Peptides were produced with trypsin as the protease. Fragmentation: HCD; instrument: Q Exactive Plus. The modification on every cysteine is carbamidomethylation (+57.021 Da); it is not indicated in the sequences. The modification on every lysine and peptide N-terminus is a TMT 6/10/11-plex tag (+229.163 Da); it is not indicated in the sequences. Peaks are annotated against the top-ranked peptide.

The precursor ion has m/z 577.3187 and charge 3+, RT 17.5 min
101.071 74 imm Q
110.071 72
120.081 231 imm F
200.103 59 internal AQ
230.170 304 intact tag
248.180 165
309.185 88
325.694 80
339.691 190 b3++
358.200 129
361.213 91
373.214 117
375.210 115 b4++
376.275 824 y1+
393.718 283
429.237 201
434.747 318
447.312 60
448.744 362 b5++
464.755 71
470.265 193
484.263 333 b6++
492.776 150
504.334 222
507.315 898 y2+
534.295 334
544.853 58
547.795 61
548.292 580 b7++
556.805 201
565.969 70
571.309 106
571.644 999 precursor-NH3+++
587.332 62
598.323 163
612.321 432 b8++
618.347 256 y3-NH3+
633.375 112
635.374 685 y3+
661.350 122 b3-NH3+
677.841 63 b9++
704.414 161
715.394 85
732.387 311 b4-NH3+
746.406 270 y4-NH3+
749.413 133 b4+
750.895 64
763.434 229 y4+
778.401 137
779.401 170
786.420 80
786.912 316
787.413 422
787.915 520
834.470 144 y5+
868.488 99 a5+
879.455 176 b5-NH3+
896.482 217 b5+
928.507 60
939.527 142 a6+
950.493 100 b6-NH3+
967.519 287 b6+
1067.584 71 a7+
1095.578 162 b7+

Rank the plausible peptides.
RYEAFAQQMK (99%)
Looks chimeric with: GASAAQAAAVAEGAK (3+, m/z 577.66): 447.312 [y2+] | 504.334 [y3+] | 587.332 [b5+] | 633.375 [y4+] | 704.414 [y5+] | 715.394 [b6+] | 928.507 [b9+]